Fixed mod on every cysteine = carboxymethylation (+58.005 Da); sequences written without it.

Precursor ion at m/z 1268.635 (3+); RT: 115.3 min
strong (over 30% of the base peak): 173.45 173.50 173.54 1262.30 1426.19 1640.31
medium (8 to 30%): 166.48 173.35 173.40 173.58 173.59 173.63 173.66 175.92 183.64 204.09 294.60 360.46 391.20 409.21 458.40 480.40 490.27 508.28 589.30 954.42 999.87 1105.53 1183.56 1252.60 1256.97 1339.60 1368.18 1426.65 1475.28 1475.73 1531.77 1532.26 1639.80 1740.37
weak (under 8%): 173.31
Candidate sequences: {"QPVTVSELVDSGILRPSTVN[Deamidated]ELESGQISYDEVGER": "fair"}
Precursor neutral mass: 3802.883 Da
Ion assignments: y5 = 589.30 | y8 = 954.42 | y11 = 1252.60 | y12 = 1339.60 | y20 2+ = 1105.53 | y21 2+ = 1183.56 | y26 2+ = 1426.19 | y27 2+ = 1475.73 | y28 2+ = 1532.26 | y30 2+ = 1640.31 | y32 2+ = 1740.37 | b4-NH3 = 409.21 | b5-NH3 = 508.28

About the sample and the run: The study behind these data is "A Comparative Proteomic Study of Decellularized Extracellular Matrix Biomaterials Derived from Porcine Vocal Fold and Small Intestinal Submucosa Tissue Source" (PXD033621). Sample from Sus scrofa. Conditions of this sample: material: vocal fold; treatment: native (not decellularized). The proteins had been digested by trypsin. Instrument = Orbitrap Fusion.